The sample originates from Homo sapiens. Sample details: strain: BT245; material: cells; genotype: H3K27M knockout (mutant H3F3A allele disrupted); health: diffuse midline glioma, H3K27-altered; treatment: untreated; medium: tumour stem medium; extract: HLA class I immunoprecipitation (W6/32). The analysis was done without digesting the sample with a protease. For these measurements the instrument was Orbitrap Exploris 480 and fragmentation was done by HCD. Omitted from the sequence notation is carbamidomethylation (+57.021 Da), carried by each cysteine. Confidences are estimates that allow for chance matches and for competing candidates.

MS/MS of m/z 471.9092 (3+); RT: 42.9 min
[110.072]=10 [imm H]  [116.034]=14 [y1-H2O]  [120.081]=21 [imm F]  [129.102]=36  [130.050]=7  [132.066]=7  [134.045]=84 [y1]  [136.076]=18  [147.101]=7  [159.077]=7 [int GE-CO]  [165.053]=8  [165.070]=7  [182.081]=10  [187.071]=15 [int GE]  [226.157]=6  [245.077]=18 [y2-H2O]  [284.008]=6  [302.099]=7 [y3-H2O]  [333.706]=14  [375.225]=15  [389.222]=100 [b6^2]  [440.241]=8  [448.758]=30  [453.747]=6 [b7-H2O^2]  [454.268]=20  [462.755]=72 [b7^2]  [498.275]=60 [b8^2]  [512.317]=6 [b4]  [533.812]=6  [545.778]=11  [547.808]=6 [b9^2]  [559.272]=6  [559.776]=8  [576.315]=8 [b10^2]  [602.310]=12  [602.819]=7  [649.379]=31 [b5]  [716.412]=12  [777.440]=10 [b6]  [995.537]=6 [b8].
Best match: LRLEHQFAVGED
Estimated probability: 99%
PTMs: none; Precursor error: +0.7 ppm; Share of listed intensity explained: 65%; Backbone bonds with an ion: 8 of 11; Protein match: Lysosomal alpha-mannosidase (MAN2B1, O00754); Organism: Homo sapiens; Observed mass: 1412.706 Da; Stretches of unproven order: L1-E4